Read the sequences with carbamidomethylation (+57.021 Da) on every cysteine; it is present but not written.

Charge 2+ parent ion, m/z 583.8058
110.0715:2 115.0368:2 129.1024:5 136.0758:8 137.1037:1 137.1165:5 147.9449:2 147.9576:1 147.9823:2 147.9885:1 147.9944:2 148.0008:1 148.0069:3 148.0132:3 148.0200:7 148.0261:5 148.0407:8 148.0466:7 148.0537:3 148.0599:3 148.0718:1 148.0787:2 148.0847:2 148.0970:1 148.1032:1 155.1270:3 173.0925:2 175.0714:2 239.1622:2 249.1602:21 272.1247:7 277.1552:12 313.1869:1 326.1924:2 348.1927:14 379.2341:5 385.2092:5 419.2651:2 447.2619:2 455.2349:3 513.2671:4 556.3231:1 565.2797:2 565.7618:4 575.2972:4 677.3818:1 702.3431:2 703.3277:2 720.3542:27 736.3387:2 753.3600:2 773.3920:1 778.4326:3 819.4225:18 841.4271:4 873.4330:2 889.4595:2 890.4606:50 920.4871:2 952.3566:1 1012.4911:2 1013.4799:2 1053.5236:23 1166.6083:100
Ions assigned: 155.1270 y1, 326.1924 y3, 455.2349 y4, 720.3542 y6, 819.4225 y7, 890.4606 y8, 1053.5236 y9, 277.1552 b2, 348.1927 b3, 447.2619 b4, 841.4271 b7, 1012.4911 b9, 137.1165 y1-18, 565.2797 y5-18, 702.3431 y6-18, 703.3277 y6-17, 873.4330 y8-17, 249.1602 a2, 419.2651 a4, 575.2972 p-17^2+, 1166.6083 p, 110.0715 H immonium, 136.0758 Y immonium
Peptide: LYAVHQEGNK[Label:13C(6)15N(2)], probability 99%
Elemental formula: C45[13C]6H79N13[15N]2O16
Monoisotopic mass: 1165.5971 Da
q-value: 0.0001
Species: Homo sapiens
Measured neutral mass: 1165.597 Da

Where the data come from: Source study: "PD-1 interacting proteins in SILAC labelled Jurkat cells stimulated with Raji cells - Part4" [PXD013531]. This sample is of Homo sapiens origin. Experimental condition: strain: Jurkat T cells with heavy-labelled Raji B cells; material: PD-1-OST affinity-purified complexes from cell lysate; extract: Strep-Tactin affinity purification. Protein digestion was performed with trypsin. What were the spectra measured on? Orbitrap Fusion Lumos. Note that fragments of known charge are reported as if singly charged.